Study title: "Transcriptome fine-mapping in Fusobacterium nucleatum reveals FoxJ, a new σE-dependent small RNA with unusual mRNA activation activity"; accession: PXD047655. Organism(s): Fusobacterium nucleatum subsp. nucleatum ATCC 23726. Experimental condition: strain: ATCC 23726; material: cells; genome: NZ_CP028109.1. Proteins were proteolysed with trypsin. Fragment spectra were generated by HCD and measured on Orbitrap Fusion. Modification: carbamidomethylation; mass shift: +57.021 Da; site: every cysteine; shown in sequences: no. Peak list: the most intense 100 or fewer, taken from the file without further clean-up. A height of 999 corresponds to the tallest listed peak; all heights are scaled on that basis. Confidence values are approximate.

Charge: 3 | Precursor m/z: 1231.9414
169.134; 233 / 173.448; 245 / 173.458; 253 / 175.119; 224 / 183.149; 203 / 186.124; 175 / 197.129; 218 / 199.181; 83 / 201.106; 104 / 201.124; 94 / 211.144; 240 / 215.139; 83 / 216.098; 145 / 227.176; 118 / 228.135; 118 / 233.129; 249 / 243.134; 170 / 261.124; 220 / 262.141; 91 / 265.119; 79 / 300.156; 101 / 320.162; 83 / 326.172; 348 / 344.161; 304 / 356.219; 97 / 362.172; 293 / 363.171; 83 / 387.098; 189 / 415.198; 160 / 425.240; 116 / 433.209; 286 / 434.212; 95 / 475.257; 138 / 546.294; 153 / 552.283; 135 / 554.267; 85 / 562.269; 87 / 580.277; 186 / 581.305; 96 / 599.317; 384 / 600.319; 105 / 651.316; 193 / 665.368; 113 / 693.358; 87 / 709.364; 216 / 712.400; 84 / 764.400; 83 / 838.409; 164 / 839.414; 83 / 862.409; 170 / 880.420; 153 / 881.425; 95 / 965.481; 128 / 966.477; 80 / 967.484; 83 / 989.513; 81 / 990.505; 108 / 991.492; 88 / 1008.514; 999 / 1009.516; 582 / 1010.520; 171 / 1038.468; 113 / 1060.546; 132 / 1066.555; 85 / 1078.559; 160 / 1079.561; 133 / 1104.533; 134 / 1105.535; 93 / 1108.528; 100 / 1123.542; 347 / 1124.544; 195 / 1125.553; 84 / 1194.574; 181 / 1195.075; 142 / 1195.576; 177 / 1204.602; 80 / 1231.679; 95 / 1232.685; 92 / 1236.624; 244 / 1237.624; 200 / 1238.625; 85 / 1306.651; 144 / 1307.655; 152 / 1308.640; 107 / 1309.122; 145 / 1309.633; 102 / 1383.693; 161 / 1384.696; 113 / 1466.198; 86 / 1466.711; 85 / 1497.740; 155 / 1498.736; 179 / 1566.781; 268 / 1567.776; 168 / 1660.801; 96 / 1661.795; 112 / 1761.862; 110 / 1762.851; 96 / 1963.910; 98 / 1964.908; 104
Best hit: IPYTAFAGKEPMPVEVSDTYNFLDGLEQRYDK, good, 90%
Calculated monoisotopic mass: 3692.7709 Da
Precursor mass error: +8.5 ppm
Explained intensity: 59%
Backbone bonds with an ion: 19 of 31
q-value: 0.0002
Protein: Fusobacterium outer membrane protein family (HMPREF0397_1154, D5RD69)
Organism: Fusobacterium nucleatum
Assignments: 262.14 y2, 581.31 y4, 709.36 y5, 838.41 y6, 1008.51 y8, 1123.54 y9, 562.27 y9^2, 1236.62 y10, 1383.69 y11, 1497.74 y12, 1660.80 y13, 1761.86 y14, 1963.91 y16, 1194.57 y20^2, 211.14 b2, 475.26 b4, 546.29 b5, 693.36 b6, 764.40 b7, 1078.56 b10, 1306.65 b12, 990.51 y8-18, 991.49 y8-17, 1060.55 b10-18, 183.15 a2, 665.37 a6, 300.16 GLE internal, 320.16 TAF internal, 326.17 PVE internal, 344.16 PYT-18 internal, 362.17 PYT internal, 425.24 PVEV internal, 433.21 PYTA internal, 554.27 PMPVE internal, 580.28 PYTAF internal, 651.32 PYTAFA internal, 434.21 PYTA internal iso1, 839.41 y6 iso1, 1009.52 y8 iso1, 1010.52 y8 iso2, 1079.56 b10 iso1, 1124.54 y9 iso1, 1125.55 y9 iso2, 1195.08 y20^2 iso1, 1195.58 y20^2 iso2, 1237.62 y10 iso1, 1238.63 y10 iso2, 1307.66 b12 iso1, 1384.70 y11 iso1, 1498.74 y12 iso1, 1661.80 y13 iso1, 1762.85 y14 iso1, 1964.91 y16 iso1